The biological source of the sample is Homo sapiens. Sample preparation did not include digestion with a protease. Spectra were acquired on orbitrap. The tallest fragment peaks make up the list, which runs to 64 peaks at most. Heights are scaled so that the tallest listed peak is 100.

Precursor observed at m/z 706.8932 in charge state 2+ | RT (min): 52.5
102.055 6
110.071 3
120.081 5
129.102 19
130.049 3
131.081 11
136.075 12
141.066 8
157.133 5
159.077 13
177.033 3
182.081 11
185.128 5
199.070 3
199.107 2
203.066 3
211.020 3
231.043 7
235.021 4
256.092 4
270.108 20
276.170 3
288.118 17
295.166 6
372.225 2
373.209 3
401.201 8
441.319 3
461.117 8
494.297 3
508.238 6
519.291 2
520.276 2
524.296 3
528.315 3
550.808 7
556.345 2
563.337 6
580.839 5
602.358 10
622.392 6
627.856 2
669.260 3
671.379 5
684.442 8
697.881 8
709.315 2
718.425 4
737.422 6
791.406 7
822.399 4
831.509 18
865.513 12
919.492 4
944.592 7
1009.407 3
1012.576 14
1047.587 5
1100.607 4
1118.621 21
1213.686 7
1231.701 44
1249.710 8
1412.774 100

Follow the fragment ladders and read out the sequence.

From precursor m/z 706.8932 and charge 2+, the neutral mass comes to 1411.772 Da.

y-ion ladder, read starting at the C-terminus, from H2O plus a proton (19.018):
y1 182.081: +163.063 = Y
y2 295.166: +113.085 = L/I
y4 494.297: +199.131 = a gap that may be A + K (this step gives no order)
y5 622.392: +128.095 = K
y6 737.422: +115.030 = D
y7 865.513: +128.091 = K
y8 1012.576: +147.063 = F
Delta (MH+ - last y): 400.20 = a gap, not read here

b-ion series, N-terminus onward, starting at 1.007 (a proton):
b2 159.077: +158.070 = a gap that may be A + S, or G + T (this step gives no order)
b3 288.118: +129.041 = E
b4 401.201: +113.083 = L/I
b 791.406: +390.205 = a gap, not read here
b 919.492: +128.086 = K
b 1047.587: +128.095 = K
b 1118.621: +71.034 = A
b 1231.701: +113.080 = L/I
Subtract the last b ion from the whole peptide (MH+, less water): 163.07 = Y

The steps fix [158.070]ELFKDKKALY, where a mass stands for residues that they leave open. Leu and Ile weigh the same, so both are written L.

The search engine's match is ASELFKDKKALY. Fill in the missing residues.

Gap 158.070 -> AS (158.069)
Peptide mass: 1411.771 Da (calculated).

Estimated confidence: 0.99
Matched peaks: Imm-E 102.055, Imm-F 120.081, a2 131.081, Imm-Y 136.075, b2-H2O 141.066, internal-AL-CO 157.133, b2 159.077, y1 182.081, internal-AL 185.128, b3-H2O 270.108, internal-FK 276.170, b3 288.118, y2 295.166, internal-KDK 372.225, a4 373.209, b4 401.201, internal-KKAL 441.319, y4 494.297, internal-FKDK 519.291, b9++ 524.296, b10-H2O++ 550.808, y9++ 563.337, y5 622.392, y10++ 627.856, y11++ 671.379, parent-H2O++ 697.881, y6 737.422, b7 791.406, y7 865.513, b8 919.492, y8 1012.576, b9 1047.587, b10-H2O 1100.607, b10 1118.621, b11-H2O 1213.686, b11 1231.701, parent 1412.774